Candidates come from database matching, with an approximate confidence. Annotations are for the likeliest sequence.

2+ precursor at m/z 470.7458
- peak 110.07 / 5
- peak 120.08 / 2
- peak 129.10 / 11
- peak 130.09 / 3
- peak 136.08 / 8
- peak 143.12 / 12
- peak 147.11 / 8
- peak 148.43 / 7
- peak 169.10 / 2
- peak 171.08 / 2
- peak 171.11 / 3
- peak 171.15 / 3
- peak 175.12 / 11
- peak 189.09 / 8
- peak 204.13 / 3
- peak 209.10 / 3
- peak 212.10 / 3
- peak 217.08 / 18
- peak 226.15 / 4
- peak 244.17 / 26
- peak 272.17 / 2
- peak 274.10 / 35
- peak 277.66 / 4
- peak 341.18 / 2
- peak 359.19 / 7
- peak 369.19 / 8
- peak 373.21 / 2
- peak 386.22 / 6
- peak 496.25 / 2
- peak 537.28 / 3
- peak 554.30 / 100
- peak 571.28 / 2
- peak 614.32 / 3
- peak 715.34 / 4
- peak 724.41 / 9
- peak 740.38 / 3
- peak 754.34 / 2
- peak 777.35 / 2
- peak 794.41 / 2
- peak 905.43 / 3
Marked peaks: 175.12 = y1 +R; 386.22 = y3 +PN; 554.30 = y5 +PA; 277.66 = y5++; 724.41 = y7 +GI; 217.08 = b2 +SE; 274.10 = b3 +G; 369.19 = y3-NH3; 537.28 = y5-NH3; 189.09 = a2; 143.12 = int(GI-CO); 169.10 = int(PA); 171.11 = int(GI); 212.10 = int(PN)
Peptide: SEGIPAPNR
Confidence: 0.99
Intensity explained: 64% | Backbone bonds with an ion: 5 of 8 | Protein: Outer dense fiber protein 3 (g.8452, A0A1B6FKW1) | Observed mass: 939.477 Da | Residues whose order the peaks leave open: S1-E2, P5-A6, P7-N8

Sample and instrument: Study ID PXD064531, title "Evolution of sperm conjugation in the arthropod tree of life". Sample conditions: organism: Cuerna striata; material: spermatostyles (pooled from several males); extract: SDS-PAGE gel slice, in-gel tryptic digest; fraction: gel slice 3. Proteins were subjected to digestion with trypsin. Instrument of acquisition: Orbitrap Fusion Lumos.